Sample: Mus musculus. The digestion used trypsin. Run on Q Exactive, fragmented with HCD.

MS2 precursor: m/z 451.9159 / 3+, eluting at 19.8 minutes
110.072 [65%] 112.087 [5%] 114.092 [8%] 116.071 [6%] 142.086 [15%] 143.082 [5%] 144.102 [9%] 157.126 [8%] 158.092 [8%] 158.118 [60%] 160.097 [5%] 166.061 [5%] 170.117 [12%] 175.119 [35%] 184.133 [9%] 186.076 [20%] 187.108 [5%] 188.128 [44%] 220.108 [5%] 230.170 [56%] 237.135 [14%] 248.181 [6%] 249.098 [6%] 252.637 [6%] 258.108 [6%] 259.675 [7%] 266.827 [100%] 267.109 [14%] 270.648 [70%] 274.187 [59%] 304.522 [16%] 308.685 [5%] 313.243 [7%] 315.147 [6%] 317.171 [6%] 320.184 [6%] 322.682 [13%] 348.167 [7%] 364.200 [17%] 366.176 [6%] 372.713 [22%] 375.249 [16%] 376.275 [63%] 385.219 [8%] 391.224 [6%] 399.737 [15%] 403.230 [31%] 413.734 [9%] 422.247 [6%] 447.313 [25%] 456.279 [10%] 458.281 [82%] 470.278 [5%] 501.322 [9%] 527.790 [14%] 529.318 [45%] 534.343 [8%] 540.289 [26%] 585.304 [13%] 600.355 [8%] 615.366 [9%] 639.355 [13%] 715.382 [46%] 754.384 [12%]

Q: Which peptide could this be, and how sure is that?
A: (tmt)-K(succ)AADVHEVR - 90%

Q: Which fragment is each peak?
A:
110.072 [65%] [imm H] 112.087 [5%] [imm R-17] 114.092 [8%] [n/a] 116.071 [6%] [n/a] 142.086 [15%] [n/a] 143.082 [5%] [internal AA] 144.102 [9%] [n/a] 157.126 [8%] [n/a] 158.092 [8%] [y1-17] 158.118 [60%] [n/a] 160.097 [5%] [n/a] 166.061 [5%] [n/a] 170.117 [12%] [n/a] 175.119 [35%] [y1] 184.133 [9%] [n/a] 186.076 [20%] [n/a] 187.108 [5%] [n/a] 188.128 [44%] [n/a] 220.108 [5%] [n/a] 230.170 [56%] [tag ion] 237.135 [14%] [internal VH] 248.181 [6%] [n/a] 249.098 [6%] [internal HE-18] 252.637 [6%] [n/a] 258.108 [6%] [internal AAD] 259.675 [7%] [n/a] 266.827 [100%] [n/a] 267.109 [14%] [internal HE] 270.648 [70%] [y4(2+)] 274.187 [59%] [y2] 304.522 [16%] [n/a] 308.685 [5%] [n/a] 313.243 [7%] [n/a] 315.147 [6%] [n/a] 317.171 [6%] [n/a] 320.184 [6%] [y5(2+)] 322.682 [13%] [n/a] 348.167 [7%] [internal VHE-18] 364.200 [17%] [n/a] 366.176 [6%] [internal VHE] 372.713 [22%] [n/a] 375.249 [16%] [n/a] 376.275 [63%] [n/a] 385.219 [8%] [y3-18] 391.224 [6%] [n/a] 399.737 [15%] [n/a] 403.230 [31%] [y3] 413.734 [9%] [n/a] 422.247 [6%] [n/a] 447.313 [25%] [n/a] 456.279 [10%] [n/a] 458.281 [82%] [b1] 470.278 [5%] [n/a] 501.322 [9%] [a2] 527.790 [14%] [n/a] 529.318 [45%] [b2] 534.343 [8%] [n/a] 540.289 [26%] [y4] 585.304 [13%] [n/a] 600.355 [8%] [b3] 615.366 [9%] [n/a] 639.355 [13%] [y5] 715.382 [46%] [b4] 754.384 [12%] [y6]

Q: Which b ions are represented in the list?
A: b1, b2, b3 and b4.